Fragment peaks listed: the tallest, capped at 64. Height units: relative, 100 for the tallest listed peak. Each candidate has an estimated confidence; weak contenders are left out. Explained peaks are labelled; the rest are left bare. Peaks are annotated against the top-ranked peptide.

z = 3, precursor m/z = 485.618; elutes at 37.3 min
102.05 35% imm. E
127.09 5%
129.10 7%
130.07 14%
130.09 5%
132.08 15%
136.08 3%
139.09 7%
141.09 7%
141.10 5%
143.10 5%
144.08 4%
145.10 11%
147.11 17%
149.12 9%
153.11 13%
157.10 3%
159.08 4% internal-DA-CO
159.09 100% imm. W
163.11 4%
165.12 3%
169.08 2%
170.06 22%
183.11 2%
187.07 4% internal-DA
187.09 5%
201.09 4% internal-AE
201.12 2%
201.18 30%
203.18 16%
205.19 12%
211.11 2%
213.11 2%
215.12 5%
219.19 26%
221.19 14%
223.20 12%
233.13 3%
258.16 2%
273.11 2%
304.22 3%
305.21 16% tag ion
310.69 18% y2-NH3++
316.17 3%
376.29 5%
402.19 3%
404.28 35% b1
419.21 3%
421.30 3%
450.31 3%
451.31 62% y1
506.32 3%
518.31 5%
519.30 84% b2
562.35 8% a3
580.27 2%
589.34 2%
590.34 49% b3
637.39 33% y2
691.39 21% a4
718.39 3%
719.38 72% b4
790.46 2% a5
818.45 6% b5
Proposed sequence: [+304.2054]-VDAEVWK[+304.2054]
Match confidence: 0.99
Could also be: none
Modifications: an iTRAQ 8-plex tag on the N-terminus and an iTRAQ 8-plex tag on K7; Chemical formula: C53[13C]14H107N15[15N]2O18; Theoretical neutral mass: 1453.8390 Da; Explained intensity: 63%; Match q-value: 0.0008; Source protein: Ig-like domain-containing protein (A0A452EE69); Species: Capra hircus; Stretches of unproven order: none

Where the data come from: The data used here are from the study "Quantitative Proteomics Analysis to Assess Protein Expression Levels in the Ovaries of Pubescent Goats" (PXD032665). The sample originates from Capra hircus. Sample conditions: strain: Anhui white goat; material: ovary; itraq mix: prepubertal and pubertal ovaries. Protein digestion was performed with trypsin. Spectra were acquired on Q Exactive HF.